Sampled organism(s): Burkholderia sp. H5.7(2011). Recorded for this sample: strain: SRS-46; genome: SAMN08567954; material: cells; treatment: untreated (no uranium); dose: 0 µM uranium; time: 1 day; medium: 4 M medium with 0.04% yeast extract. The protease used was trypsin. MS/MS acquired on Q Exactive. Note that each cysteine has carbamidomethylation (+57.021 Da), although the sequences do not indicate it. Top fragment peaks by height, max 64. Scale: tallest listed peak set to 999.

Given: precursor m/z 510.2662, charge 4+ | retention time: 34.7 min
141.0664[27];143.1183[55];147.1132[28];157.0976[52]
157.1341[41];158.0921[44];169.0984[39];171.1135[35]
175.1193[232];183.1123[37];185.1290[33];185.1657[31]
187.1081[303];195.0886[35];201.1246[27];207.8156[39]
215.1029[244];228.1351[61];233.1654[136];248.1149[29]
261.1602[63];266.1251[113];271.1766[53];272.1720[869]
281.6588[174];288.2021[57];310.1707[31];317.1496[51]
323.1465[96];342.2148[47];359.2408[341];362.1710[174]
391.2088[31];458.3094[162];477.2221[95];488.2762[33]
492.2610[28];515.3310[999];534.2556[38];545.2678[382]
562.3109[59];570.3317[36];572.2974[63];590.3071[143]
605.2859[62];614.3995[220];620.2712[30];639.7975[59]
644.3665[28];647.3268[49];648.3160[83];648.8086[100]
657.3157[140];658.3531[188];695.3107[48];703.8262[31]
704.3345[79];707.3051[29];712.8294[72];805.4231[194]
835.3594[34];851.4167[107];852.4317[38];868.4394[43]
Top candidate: AGHGPGIGGFKDDSQVGVALR
Posterior probability: 99%
Mods: none
Chemical formula: C88H140N28O28
Theoretical neutral mass: 2037.0392 Da
Precursor error: -1.7 ppm
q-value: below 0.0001
Order not fixed by the main ion series: A1-H3, P5-G6, G9-F10, K11-D13
What each peak is: 515.33 y5, 359.24 y3, 175.12 y1, 614.40 y6, 458.31 y4, 590.31 b7, 266.13 b3, 851.42 b10, 648.81 b14^2, 323.15 b4, 477.22 b6, 712.83 b15^2, 572.30 b7-H2O, 605.29 b13^2, 228.14 internal-QV, 639.80 b14-H2O^2, 562.31 a7, 288.20 y2, 143.12 internal-GI-CO, 271.18 y2-NH3, 157.10 internal-VG, 647.33 b8, 342.21 y3-NH3, 158.09 y1-NH3, 157.13 internal-AL-CO, 195.09 internal-GH, 171.11 internal-GI, 185.13 internal-AL, 703.83 b15-H2O^2, 248.11 b3-H2O